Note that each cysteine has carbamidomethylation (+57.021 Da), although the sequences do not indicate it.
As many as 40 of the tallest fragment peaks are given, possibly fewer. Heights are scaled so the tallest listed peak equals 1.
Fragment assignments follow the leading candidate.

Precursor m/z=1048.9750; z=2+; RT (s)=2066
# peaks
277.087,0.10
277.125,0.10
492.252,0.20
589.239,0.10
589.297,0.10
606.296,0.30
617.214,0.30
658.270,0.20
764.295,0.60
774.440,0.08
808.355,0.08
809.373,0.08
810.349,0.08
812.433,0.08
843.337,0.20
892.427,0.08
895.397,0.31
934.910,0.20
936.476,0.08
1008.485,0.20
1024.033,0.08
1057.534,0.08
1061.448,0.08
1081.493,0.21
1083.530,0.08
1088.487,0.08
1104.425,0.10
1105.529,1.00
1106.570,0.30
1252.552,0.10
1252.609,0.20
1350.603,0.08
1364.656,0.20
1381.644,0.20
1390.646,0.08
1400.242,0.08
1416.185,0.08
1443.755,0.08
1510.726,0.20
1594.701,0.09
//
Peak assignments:
492.252,y4
606.296,y5
808.355,y7
895.397,y8
1008.485,y9
1105.529,y10
1252.609,y11
1381.644,y12
934.910,y16^2
1594.701,y14-NH3
617.214,internal-PCTEE
Sequence: EVPCTEEFPLSAMNPYGR
Estimated confidence: 99%
PTMs: only the fixed ones; Chemical formula: C91H137N23O30S2; Precursor error: +0.5 ppm; Intensity explained: 45%; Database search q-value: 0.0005; Protein: UDP-glucose 4-epimerase (LOC101504754, A0A1S2YXI1); Position in protein: 181-198; Species: Cicer arietinum; Precursor neutral mass: 2095.935 Da; Stretches of unproven order: E1-V2, P3-E6, A12-M13, P15-R18

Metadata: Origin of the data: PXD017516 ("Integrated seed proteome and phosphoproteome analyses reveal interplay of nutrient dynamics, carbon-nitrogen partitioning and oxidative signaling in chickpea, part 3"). Species: Cicer arietinum. Sample details: material: seed; extract: TiO2 phosphopeptide enrichment. Proteins were digested with trypsin. Acquired on TripleTOF 6600.